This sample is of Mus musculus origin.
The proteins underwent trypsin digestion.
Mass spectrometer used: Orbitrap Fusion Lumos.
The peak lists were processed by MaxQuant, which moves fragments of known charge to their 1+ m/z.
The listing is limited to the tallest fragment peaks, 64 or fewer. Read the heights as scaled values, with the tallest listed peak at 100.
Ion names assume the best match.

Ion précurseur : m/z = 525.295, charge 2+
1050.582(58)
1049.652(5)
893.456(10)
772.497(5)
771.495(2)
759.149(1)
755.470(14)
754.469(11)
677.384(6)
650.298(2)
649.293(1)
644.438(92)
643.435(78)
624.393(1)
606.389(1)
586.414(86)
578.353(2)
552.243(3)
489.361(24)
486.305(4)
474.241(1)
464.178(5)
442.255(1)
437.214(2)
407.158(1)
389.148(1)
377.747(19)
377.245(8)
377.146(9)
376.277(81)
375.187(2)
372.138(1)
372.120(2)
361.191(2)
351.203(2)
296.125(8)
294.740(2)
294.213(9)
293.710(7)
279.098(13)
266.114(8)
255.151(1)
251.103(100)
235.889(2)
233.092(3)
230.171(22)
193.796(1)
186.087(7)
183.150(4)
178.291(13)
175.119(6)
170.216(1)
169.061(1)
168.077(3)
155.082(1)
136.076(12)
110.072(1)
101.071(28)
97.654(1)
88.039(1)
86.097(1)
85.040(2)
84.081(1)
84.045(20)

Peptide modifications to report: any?
Yes, list a TMT 6/10/11-plex tag on K7.

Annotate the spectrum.
* 376.277 = y1 +K(tmt)
* 489.361 = y2 +L
* 586.414 = y3 +P
* 643.435 = y4 +G
* 771.495 = y5 +Q
* 279.098 = b2 +DY
* 407.158 = b3 +Q
* 464.178 = b4 +G
* 754.469 = y5-17
* 389.148 = b3-18
* 88.039 = a1
* 251.103 = a2
* 155.082 = int(GP)
* 186.087 = int(QG)
* 84.045 = immonium Q-17
* 86.097 = immonium L/I
* 101.071 = immonium Q
* 136.076 = immonium Y
* 230.171 = cleaved tag

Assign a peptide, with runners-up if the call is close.
1) DYQGPLK(tmt), probability 98%

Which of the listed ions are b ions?
b2, b3 and b4.